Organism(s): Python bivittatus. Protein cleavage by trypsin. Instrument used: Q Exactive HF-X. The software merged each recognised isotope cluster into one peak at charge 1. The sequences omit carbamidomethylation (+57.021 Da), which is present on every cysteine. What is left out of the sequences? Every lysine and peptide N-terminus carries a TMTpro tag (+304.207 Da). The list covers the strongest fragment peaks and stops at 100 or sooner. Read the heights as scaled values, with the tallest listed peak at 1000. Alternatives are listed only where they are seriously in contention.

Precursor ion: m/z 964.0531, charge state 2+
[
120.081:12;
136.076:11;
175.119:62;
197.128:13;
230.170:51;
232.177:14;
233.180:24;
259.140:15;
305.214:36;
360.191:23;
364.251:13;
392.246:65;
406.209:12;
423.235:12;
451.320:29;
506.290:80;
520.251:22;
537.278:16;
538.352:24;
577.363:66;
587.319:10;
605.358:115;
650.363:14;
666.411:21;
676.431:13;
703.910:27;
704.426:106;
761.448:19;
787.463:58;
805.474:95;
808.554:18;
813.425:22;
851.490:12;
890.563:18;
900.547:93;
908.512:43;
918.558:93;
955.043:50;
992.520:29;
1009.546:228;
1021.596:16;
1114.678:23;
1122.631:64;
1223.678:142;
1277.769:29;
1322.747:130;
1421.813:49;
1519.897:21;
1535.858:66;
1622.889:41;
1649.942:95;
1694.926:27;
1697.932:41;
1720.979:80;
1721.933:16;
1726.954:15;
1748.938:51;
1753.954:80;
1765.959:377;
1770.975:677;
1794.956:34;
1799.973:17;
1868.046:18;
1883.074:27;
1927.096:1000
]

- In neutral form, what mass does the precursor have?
  Computed: 1926.092 Da. Method: (m/z − 1.00728) × 2.

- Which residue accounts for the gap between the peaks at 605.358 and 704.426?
  The step is 99.068; valine (V) has residue mass 99.068 and matches it.

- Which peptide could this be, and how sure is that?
  SNVVTLPVYLNFTR
Confidence: 99%
Close rivals: none

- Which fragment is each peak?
  120.08: immonium F | 136.08: immonium Y | 175.12: y1 | 259.14: y2-NH3 | 305.21: tag ion | 360.19: internal PVY | 364.25: a1 | 392.25: b1 | 406.21: y3-NH3 | 423.24: y3 | 506.29: b2 | 520.25: y4-NH3 | 537.28: y4 | 577.36: a3 | 587.32: internal PVYLN | 605.36: b3 | 650.36: y5 | 676.43: a4 | 704.43: b4 | 787.46: b5-H2O | 805.47: b5 | 813.43: y6 | 890.56: a6 | 900.55: b6-H2O | 918.56: b6 | 955.04: precursor-H2O²⁺ | 992.52: y8-NH3 | 1009.55: y8 | 1114.68: b8 | 1122.63: y9 | 1223.68: y10 | 1322.75: y11 | 1421.81: y12 | 1535.86: y13 | 1927.10: precursor

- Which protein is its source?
  Dynein heavy chain, cytosolic (DYNC1H1, A0A9F3QUA9), residues 4604 to 4617.